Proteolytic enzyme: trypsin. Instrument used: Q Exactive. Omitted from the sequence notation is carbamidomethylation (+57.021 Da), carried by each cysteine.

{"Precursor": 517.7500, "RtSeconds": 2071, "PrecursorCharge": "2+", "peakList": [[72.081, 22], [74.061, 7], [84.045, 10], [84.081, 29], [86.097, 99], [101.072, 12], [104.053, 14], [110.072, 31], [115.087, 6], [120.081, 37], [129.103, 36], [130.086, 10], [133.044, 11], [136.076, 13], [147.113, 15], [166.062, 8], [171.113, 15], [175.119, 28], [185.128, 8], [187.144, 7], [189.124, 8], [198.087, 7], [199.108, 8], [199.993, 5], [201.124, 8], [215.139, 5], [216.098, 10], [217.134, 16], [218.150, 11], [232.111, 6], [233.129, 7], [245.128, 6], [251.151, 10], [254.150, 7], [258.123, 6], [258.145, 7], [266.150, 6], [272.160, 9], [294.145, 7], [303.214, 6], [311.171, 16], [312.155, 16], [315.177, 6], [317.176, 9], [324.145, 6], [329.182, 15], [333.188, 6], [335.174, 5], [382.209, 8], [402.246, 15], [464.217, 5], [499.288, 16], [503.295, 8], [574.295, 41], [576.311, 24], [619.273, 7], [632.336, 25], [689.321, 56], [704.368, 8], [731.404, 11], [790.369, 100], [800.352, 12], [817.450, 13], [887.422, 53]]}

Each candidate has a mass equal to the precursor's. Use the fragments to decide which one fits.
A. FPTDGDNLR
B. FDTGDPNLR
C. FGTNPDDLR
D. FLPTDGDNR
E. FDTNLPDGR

The answer is A, FPTDGDNLR. Totals of matched b and y ions: 7 for A, 3 for B, 2 for C, 3 for D and 2 for E.

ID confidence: 99%
Peak annotations: 74.061 = immonium T; 86.097 = immonium L/I; 120.081 = immonium F; 171.113 = internal-PT-CO; 175.119 = y1; 199.108 = internal-PT; 217.134 = a2; 245.128 = b2; 402.246 = y3; 574.295 = y5; 689.321 = y6; 790.369 = y7; 887.422 = y8